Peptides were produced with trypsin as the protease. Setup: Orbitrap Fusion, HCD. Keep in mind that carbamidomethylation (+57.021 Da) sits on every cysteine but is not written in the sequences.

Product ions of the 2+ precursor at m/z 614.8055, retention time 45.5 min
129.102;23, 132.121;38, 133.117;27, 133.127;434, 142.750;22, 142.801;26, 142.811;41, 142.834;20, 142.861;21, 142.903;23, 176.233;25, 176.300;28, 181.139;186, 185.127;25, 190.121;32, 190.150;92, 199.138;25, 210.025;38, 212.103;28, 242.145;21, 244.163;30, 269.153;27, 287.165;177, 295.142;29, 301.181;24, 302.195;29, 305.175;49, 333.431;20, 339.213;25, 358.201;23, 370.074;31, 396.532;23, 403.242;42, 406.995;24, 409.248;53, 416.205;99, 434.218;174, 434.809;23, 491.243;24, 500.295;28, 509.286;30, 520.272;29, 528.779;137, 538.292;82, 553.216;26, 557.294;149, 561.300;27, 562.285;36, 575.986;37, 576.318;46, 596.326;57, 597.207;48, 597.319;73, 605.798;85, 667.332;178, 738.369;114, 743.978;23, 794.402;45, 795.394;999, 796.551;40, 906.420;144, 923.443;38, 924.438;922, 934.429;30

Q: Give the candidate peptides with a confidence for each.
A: DGK[Label:2H(4)]EGAEEIDR[Label:13C(6)]
Assignment confidence: 99%

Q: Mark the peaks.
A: 181.139 [y1] | 190.150 [int GK[Label:2H(4)]] | 287.165 [b3-H2O] | 305.175 [b3] | 409.248 [y3] | 416.205 [b4-H2O] | 434.218 [b4] | 491.243 [b5] | 520.272 [y4-H2O] | 528.779 [y9²⁺] | 538.292 [y4] | 557.294 [y10²⁺] | 562.285 [b6] | 605.798 [precursor-H2O²⁺] | 667.332 [y5] | 738.369 [y6] | 795.394 [y7] | 906.420 [y8-H2O] | 924.438 [y8]

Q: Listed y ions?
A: y1, y3, y4, y5, y6, y7, y8, y9 and y10.

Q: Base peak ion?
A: m/z 795.394, ion y7, the last 7 residues (GAEEIDR), charge 1+.

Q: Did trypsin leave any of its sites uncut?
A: Count: 0.

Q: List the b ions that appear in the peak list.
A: b3, b4, b5 and b6.